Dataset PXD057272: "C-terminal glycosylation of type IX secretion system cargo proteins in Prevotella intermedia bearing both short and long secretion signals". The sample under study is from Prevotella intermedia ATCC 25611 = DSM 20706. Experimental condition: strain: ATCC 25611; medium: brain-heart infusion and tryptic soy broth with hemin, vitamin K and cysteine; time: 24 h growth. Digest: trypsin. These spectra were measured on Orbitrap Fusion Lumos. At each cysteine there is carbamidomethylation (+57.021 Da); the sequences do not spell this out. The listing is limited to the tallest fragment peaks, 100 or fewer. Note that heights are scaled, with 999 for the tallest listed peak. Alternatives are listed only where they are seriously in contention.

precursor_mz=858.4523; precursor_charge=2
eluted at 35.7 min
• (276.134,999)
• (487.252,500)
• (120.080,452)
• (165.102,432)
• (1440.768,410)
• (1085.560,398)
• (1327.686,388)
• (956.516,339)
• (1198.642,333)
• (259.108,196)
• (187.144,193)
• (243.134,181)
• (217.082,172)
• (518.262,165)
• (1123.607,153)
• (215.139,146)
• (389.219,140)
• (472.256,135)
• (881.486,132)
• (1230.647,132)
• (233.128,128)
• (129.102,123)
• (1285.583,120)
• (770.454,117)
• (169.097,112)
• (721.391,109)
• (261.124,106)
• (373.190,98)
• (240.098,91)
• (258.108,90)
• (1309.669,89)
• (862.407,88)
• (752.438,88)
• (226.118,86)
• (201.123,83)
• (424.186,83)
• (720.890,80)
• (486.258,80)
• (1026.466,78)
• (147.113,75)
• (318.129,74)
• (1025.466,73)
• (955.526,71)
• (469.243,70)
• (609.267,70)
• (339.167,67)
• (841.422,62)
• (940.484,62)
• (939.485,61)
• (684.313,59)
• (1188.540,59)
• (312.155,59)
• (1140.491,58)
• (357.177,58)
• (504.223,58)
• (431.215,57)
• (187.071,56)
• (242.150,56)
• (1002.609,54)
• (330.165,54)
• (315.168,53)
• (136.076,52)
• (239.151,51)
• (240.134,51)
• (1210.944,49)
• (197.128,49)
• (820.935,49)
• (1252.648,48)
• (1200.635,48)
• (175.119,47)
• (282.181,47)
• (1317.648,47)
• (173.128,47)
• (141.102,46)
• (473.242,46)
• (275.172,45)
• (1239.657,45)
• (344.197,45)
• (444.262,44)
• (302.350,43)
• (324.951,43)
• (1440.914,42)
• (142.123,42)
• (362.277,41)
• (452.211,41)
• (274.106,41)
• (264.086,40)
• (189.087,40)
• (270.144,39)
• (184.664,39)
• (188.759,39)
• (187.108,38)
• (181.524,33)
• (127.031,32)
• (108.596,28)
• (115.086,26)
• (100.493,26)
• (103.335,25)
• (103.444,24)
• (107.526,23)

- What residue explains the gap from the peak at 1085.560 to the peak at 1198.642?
  The difference is 113.082, which corresponds to leucine or isoleucine (L/I), residue mass 113.084.

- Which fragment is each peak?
  120.080 Imm-F
141.102 internal-PA-28
169.097 internal-PA
187.071 y(2)-18
215.139 internal-IE-28
242.150 internal-QI
243.134 internal-IE
259.108 b(2)-17
276.134 b(2)
282.181 internal-PAL
389.219 b(3)
486.258 y(5)
518.262 b(4)
720.890 y(13)^2
721.391 y(13)^2 iso1
752.438 y(7)-18
770.454 y(7)
820.935 b(14)^2
881.486 y(8)-18
939.485 y(9)-17
940.484 y(9)-17 iso1
956.516 y(9)
1085.560 y(10)
1198.642 y(11)
1230.647 b(10)
1440.768 y(13)

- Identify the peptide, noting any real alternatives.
  FQIEIEGERKPALEG, probability 0.99

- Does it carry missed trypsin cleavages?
  1, namely after R9.

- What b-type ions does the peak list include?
  b2, b3, b4, b10 and b14.

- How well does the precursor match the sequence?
  Error in ppm: +0.6 (calculated m/z 858.4518).

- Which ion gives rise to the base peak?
  The peak at m/z 276.134 is assigned to b(2), which represents the first 2 residues (FQ), charge 1+.